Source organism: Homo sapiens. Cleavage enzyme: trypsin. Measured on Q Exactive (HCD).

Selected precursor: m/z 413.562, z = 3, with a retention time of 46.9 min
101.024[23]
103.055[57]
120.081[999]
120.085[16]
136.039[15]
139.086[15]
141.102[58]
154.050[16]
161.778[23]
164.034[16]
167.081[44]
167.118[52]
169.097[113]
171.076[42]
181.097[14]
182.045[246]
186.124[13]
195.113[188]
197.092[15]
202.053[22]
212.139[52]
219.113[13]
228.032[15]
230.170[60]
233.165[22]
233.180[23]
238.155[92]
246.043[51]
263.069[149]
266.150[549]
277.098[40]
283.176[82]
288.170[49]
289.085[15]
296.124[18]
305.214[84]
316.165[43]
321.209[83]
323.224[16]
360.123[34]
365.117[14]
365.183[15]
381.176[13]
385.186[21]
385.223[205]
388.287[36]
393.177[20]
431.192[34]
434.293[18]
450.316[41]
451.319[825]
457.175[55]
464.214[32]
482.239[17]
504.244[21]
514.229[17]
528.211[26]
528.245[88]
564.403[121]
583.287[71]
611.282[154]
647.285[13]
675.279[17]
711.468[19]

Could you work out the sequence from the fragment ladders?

Neutral precursor mass: 1237.664 Da, from m/z 413.562 at charge 3+.

y series | from C-terminus | start H2O + H+ (19.018):
y1 451.319: +432.301 = K(+304.21)
y2 564.403: +113.084 = L/I
y3 711.468: +147.065 = F
Last y ion to whole peptide (MH+): 527.20 = a gap of unknown composition

b series, read from the N-terminus, beginning at a proton (1.007):
b2 263.069: +262.062 = possibly D + M(+15.99), or M + M (order not shown)
b3 360.123: +97.054 = P
b4 457.175: +97.052 = P
b5 528.211: +71.036 = A
b6 675.279: +147.068 = F
MH+ minus water minus the last b ion: 545.38 = possibly K(+304.21) + L/I (order not shown)

From these steps alone: (262.062 Da)PPAFLK(tmtpro). L stands for leucine or isoleucine, which have the same mass.

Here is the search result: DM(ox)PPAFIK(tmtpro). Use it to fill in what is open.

262.062 = DM(ox) (calculated 262.062)
The whole peptide comes to 1237.670 Da, against 1237.664 measured.

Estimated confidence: 98%
Peak labels: [(120.081, "imm(F)"), (451.319, "y1"), (266.150, "int. PPA"), (195.113, "int. PP"), (611.282, "b6-CH4SO"), (263.069, "b2"), (564.403, "y2"), (169.097, "int. PA"), (305.214, "whole tag"), (141.102, "int. PA-CO"), (457.175, "b4"), (167.118, "int. PP-CO"), (316.165, "int. PAF"), (360.123, "b3"), (464.214, "b5-CH4SO"), (528.211, "b5"), (393.177, "b4-CH4SO"), (711.468, "y3"), (434.293, "y1-NH3"), (296.124, "b3-CH4SO"), (675.279, "b6"), (219.113, "int. AF"), (647.285, "a6")]